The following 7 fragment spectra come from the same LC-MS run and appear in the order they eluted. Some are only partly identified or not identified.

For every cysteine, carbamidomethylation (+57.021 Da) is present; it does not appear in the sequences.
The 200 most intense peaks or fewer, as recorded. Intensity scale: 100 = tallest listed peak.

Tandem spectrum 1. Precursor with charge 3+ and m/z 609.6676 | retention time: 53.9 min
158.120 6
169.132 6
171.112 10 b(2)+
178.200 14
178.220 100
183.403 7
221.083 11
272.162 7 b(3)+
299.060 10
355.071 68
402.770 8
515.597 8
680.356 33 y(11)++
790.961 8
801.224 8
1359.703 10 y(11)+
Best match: AVTPVPTK(gg)TEEVSNLK
Confidence: toss-up, 45%
Runners-up: AVTPVPTKTEEVSNLK(gg) [long shot, 10%]; other [toss-up, 45%]
The site of the modification is ambiguous.

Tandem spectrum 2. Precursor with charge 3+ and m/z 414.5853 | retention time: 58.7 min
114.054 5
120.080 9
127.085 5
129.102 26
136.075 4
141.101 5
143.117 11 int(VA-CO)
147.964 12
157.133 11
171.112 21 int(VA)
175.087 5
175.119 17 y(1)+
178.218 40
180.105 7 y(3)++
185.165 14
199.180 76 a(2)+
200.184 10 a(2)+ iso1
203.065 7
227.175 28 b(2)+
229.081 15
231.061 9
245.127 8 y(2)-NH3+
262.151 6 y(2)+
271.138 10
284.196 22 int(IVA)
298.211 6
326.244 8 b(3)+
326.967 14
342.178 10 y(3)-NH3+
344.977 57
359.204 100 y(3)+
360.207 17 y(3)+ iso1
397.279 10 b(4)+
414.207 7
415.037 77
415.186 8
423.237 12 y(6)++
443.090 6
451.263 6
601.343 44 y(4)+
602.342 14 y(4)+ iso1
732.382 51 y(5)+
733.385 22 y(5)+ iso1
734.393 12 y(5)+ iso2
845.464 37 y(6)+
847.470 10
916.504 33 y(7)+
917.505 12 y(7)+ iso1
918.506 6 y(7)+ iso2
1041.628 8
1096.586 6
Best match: LIVALMK(gg)PSR
Confidence: near certain, 99%
Runners-up: nothing close
Precursor mass error: +1.2 ppm
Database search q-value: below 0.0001
Order not shown by the fragments: none

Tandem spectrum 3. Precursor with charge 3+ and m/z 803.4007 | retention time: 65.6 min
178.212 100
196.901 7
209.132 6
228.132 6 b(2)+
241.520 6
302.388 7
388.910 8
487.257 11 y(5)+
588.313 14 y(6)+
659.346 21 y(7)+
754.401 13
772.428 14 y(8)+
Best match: LNDGSQITYEK(gg)CLIATGGTPR
Confidence: very likely, 90%
Runners-up: nothing close
Precursor mass error: +0.0 ppm
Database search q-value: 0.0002
Order not shown by the fragments: L1-N2, D3-L13, G17-R21

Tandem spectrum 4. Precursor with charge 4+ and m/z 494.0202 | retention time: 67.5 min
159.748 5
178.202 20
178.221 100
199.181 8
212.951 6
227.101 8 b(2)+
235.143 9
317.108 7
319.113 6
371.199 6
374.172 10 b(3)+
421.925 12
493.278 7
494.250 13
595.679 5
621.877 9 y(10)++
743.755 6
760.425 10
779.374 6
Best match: PEFLEDPSVLTKDK(gg)LK
Confidence: long shot, 30%
Runners-up: PEFLEDPSVLTK(gg)DKLK [long shot, 25%]; other [toss-up, 45%]
The site of the modification is ambiguous.

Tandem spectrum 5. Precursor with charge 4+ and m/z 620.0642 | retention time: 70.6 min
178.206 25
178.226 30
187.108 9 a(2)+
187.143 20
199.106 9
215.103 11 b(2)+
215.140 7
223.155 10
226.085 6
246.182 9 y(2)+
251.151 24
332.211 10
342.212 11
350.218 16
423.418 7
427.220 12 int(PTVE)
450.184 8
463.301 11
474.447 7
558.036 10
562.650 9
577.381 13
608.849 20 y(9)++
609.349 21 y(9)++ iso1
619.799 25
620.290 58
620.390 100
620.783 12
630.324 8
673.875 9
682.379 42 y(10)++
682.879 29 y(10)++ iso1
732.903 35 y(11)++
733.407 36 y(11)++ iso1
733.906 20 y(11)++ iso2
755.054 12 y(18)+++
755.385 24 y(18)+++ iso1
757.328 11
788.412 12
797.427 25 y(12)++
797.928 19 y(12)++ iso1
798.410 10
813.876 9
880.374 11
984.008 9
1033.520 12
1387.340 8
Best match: VDPTVENEETFMNRVEVK(gg)VK
Confidence: likely, 80%
Runners-up: VDPTVENEETFMNRVEVKVK(gg) [long shot, 10%]
The site of the modification is ambiguous.

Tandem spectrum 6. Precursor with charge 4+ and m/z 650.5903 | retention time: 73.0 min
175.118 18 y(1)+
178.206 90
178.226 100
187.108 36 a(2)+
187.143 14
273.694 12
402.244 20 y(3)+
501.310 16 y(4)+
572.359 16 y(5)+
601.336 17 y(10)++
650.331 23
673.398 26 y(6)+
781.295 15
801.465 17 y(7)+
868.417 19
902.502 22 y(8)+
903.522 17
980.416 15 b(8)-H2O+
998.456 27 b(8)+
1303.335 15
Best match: DVYDKVDYLSSLGK(gg)TQTAVVQR
Confidence: very likely, 85%
Runners-up: other [long shot, 15%]
Precursor mass error: +1.2 ppm
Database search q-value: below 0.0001
Order not shown by the fragments: D1-Y8, L9-L12, G13-K14, V20-Q21

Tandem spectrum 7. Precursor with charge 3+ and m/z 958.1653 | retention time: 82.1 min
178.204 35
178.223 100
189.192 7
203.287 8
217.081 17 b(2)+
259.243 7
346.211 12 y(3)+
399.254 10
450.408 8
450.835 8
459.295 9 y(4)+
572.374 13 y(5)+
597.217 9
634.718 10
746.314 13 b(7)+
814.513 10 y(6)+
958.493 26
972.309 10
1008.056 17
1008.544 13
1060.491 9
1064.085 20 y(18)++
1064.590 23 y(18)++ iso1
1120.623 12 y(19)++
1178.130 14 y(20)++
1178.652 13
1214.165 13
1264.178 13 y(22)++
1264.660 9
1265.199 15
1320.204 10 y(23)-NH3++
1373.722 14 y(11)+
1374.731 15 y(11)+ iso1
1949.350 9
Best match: SEETADLLAEKAQITEEEAK(gg)LLAQK
Confidence: very likely, 90%
Runners-up: nothing close
Precursor mass error: +1.0 ppm
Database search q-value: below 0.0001
Order not shown by the fragments: S1-E2, T4-A5, L8-I14, T15-A19, A23-K25

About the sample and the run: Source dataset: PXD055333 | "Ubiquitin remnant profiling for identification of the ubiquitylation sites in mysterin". The sample under study is from Homo sapiens. The digestion used trypsin. The measurements used Orbitrap Fusion Lumos as the mass spectrometer and HCD for fragmentation.